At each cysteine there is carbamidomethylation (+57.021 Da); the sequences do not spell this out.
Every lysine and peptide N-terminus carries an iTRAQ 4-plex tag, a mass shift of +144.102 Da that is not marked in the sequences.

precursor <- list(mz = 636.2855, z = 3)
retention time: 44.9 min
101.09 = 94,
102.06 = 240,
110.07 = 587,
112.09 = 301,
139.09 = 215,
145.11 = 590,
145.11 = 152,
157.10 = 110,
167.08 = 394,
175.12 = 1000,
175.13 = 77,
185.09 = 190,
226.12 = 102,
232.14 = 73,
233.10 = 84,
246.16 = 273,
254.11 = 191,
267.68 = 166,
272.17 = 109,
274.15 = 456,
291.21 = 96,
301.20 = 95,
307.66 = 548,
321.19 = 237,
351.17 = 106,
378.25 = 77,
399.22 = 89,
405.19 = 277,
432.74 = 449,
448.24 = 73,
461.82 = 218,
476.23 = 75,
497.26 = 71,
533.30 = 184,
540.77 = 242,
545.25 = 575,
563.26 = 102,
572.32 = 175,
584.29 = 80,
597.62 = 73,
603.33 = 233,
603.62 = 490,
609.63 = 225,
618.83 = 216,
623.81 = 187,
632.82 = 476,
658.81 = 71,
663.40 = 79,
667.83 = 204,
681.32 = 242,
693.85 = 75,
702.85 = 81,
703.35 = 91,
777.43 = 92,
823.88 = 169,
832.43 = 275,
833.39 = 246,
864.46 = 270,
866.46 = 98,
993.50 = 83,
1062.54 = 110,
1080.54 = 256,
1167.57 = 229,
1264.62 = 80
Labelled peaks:
* 102.06 = imm E
* 112.09 = imm R-NH3
* 145.11 = whole tag
* 157.10 = internal-PS-CO
* 167.08 = internal-PS-H2O
* 175.12 = y1
* 185.09 = internal-PS
* 246.16 = a1
* 267.68 = y3^2+
* 274.15 = b1
* 405.19 = b2
* 432.74 = y6^2+
* 448.24 = a3
* 476.23 = b3
* 497.26 = y7^2+
* 540.77 = y8^2+
* 545.25 = b4-H3PO4
* 584.29 = y9^2+
* 603.33 = internal-NESK
* 603.62 = precursor-H3PO4^3+
* 623.81 = y10-H2O^2+
* 632.82 = y10^2+
* 663.40 = y4
* 702.85 = y12-H3PO4^2+
* 703.35 = y12-H3PO4^2+ iso1
* 777.43 = y5
* 864.46 = y6
* 993.50 = y7
* 1062.54 = y8-H2O
* 1080.54 = y8
* 1167.57 = y9
* 1264.62 = y10
Candidate sequences:
- EMAS[+79.9663]PSSESNESKR - near certain, 99%
PTMs: phosphorylation on S4; Molecular formula: C67[13C]6H124N21[15N]2O32PS; Calculated monoisotopic mass: 1905.8383 Da; Mass error: -1.9 ppm; Share of listed intensity explained: 60%; Taxon: Mus musculus; Measured neutral mass: 1905.835 Da; Order not shown by the fragments: S12-K13

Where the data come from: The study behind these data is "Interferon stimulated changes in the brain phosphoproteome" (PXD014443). Sample origin: Mus musculus. The sample: material: primary astrocytes; extract: singly phosphorylated peptides; fraction: 2. The digest was prepared with trypsin. What were the spectra measured on? Q Exactive.